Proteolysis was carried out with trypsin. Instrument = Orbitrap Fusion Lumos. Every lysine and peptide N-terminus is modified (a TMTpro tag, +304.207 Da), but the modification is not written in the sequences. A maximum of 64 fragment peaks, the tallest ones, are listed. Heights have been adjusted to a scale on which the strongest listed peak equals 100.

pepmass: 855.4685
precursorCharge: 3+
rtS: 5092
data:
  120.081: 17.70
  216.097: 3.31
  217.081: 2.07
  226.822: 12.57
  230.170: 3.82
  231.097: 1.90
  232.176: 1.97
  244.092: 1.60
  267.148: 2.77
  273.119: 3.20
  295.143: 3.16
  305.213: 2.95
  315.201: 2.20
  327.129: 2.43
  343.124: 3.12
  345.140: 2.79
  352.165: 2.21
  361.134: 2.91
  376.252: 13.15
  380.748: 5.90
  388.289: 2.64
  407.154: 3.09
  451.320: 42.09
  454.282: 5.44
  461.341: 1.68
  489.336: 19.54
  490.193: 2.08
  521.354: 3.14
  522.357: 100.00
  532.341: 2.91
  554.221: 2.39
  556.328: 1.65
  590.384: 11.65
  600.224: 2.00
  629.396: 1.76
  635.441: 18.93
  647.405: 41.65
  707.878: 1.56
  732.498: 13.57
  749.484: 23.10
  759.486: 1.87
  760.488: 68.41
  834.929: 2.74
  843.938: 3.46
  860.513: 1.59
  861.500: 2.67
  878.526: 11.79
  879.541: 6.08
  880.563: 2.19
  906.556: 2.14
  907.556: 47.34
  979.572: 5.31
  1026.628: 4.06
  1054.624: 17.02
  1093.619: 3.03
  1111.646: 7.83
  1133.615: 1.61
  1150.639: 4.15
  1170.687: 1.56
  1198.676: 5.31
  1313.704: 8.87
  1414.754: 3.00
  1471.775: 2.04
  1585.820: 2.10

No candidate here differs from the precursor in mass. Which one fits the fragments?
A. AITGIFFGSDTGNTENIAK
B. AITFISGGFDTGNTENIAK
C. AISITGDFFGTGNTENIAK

Candidate A. Tally of matched b and y ions: 21 for A, 16 for B and 14 for C.

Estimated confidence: high
Peak identities:
  451.32 y1 +K
  522.36 y2 +A
  635.44 y3 +I
  749.48 y4 +N
  878.53 y5 +E
  979.57 y6 +T
  1093.62 y7 +N
  1150.64 y8 +G
  376.25 b1 +A
  489.34 b2 +I
  590.38 b3 +T
  647.41 b4 +G
  760.49 b5 +I
  907.56 b6 +F
  1054.62 b7 +F
  1111.65 b8 +G
  1198.68 b9 +S
  1313.70 b10 +D
  1414.75 b11 +T
  1471.78 b12 +G
  1585.82 b13 +N
  860.51 y5-H2O
  861.50 y5-NH3
  1133.62 y8-NH3
  629.40 b4-H2O
  461.34 a2
  732.50 a5
  1026.63 a7
  1170.69 a9
  216.10 internal NT
  217.08 internal DT
  231.10 internal TE
  244.09 internal EN
  267.15 internal FF-CO
  273.12 internal TGN
  295.14 internal FF
  327.13 internal NTE-H2O
  345.14 internal NTE
  352.17 internal FFG
  361.13 internal GSDT
  407.15 internal FGSD
  120.08 Imm-F
  305.21 intact tag